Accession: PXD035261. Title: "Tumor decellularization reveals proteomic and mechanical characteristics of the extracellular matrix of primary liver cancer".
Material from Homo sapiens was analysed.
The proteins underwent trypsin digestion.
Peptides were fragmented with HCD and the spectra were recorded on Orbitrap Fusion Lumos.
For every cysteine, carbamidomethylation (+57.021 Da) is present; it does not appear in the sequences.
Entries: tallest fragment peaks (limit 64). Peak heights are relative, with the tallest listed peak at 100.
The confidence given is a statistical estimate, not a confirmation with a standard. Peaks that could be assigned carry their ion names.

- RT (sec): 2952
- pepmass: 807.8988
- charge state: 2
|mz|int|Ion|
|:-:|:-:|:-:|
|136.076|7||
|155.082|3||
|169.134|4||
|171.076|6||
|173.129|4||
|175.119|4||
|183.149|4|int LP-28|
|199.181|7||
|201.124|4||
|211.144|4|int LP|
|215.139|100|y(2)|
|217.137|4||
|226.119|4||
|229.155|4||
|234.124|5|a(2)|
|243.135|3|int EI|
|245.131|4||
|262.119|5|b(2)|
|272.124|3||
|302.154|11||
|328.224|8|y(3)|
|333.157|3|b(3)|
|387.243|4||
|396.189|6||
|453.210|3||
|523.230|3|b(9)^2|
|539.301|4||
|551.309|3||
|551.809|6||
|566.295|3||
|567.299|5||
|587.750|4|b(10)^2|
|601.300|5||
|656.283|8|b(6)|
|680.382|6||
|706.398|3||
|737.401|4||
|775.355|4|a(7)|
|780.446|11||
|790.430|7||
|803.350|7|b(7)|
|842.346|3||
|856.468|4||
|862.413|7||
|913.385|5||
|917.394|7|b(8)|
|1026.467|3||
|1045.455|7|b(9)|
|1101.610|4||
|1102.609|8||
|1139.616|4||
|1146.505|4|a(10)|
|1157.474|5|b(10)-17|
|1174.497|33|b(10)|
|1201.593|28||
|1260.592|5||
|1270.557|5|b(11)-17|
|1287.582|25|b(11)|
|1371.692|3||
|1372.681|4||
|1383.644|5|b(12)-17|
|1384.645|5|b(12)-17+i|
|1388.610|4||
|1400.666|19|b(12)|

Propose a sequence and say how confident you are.
NFAADHFNQEILPV
Reliability: 99%
Alternative assignments: nothing close